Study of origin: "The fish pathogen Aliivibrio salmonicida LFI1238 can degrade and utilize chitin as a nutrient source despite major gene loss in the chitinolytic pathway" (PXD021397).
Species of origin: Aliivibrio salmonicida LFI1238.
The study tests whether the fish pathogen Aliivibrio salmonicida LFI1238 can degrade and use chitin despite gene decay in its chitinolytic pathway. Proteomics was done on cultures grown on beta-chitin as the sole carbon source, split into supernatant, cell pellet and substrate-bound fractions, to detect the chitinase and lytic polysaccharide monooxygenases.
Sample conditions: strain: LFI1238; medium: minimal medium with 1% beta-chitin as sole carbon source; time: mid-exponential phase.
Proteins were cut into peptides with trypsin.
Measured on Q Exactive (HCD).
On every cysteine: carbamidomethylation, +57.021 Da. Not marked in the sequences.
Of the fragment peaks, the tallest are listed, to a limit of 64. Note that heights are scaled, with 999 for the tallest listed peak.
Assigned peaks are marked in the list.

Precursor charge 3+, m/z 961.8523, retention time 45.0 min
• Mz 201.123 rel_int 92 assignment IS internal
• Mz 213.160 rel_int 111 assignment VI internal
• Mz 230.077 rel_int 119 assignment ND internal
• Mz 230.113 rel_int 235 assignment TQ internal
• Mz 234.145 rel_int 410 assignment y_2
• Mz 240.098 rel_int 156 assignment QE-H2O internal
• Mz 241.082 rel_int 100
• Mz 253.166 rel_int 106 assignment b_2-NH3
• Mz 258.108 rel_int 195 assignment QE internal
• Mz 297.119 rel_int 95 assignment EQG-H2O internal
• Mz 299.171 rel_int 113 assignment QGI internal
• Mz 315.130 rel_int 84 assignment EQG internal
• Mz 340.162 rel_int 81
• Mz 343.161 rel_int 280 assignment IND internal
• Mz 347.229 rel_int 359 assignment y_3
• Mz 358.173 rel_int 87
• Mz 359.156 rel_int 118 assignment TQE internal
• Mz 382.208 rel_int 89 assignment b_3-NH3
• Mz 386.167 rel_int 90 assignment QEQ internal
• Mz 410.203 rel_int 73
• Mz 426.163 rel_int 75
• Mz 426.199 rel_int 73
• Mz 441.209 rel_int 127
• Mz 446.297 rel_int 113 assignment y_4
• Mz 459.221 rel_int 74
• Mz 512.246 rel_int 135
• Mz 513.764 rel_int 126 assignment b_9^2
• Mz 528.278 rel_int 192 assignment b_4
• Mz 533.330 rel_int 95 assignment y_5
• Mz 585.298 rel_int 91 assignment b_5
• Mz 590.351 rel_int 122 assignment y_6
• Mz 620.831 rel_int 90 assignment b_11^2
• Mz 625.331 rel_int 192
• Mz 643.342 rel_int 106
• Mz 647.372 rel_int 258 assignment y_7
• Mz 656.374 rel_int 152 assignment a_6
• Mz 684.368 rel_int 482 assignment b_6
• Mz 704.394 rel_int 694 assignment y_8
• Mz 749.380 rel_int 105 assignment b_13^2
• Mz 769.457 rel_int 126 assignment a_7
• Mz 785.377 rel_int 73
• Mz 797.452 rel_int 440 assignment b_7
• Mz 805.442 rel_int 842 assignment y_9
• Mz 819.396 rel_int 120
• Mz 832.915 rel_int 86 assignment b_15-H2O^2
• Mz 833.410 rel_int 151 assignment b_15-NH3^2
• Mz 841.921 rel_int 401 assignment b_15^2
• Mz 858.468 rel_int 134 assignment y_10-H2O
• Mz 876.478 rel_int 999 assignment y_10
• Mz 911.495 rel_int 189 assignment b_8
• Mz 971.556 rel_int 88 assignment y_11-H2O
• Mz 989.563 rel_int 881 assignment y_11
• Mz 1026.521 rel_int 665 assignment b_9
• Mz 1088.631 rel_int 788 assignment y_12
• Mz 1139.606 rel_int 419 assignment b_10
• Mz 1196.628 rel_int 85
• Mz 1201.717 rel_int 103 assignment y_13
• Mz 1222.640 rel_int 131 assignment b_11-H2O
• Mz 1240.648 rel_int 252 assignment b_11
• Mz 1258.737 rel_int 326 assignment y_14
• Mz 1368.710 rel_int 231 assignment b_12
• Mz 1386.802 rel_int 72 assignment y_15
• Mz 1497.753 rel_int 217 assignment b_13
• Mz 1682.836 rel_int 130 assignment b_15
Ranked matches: {"IREEGVINDLTQEQGIVLATGGGSVISK": "99%"}
PTMs: none
Molecular formula: C123H211N35O44
Calculated monoisotopic mass: 2882.5349 Da
Bonds covered: 23 of 27
Protein's organism: Aliivibrio salmonicida
Order taken from the database: I1-E4, S27-K28